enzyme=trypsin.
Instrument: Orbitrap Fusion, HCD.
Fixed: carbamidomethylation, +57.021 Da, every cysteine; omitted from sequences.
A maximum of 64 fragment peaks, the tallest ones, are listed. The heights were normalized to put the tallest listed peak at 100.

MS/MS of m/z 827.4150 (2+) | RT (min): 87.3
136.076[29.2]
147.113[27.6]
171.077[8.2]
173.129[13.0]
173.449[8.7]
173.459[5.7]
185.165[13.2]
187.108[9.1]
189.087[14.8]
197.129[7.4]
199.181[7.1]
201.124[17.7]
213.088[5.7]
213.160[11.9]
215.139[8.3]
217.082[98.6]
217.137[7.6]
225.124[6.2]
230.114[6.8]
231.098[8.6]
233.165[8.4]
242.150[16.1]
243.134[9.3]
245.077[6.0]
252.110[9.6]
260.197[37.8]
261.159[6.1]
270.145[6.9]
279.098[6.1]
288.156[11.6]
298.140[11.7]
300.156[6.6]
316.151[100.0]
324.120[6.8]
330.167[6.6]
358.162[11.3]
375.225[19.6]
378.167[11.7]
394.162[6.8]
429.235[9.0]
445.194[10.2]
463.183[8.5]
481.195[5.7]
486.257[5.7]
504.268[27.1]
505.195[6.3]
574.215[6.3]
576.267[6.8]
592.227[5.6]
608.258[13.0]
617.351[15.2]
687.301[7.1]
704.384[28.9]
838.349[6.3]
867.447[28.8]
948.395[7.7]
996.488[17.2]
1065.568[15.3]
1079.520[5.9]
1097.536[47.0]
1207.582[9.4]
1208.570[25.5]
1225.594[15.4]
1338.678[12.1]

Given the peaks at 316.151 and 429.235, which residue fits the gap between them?
Here the gap is 113.084, a match for leucine or isoleucine (L/I) with its residue mass of 113.084.

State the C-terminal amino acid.
Lysine (K)

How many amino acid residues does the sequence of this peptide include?
14 residues.

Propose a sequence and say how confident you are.
TDVLQTEYSIEDIK
Match confidence: confident

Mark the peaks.
immonium Y 136.076, y1 147.113, internal-SI-28 173.129, internal-VL-28 185.165, a2 189.087, internal-SI 201.124, internal-TE-18 213.088, internal-VL 213.160, internal-IE-28 215.139, b2 217.082, internal-IE-18 225.124, internal-QT 230.114, internal-TE 231.098, internal-LQ 242.150, internal-IE 243.134, internal-ED 245.077, y2 260.197, a3 288.156, b3-18 298.140, b3 316.151, internal-SIE 330.167, internal-IED 358.162, y3 375.225, internal-TEY 394.162, b4 429.235, internal-SIED 445.194, internal-TEYS 481.195, y4-18 486.257, y4 504.268, y5 617.351, y6 704.384, y7 867.447, y8 996.488, y9-18 1079.520, y9 1097.536, y10-18 1207.582, y10-17 1208.570, y10 1225.594, y11 1338.678

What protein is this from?
Outer membrane efflux protein (tolC, D5REV9), residues 179 to 192.

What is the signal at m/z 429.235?
The peak at m/z 429.235 belongs to b4, i.e. the first 4 residues (TDVL), charge 1+.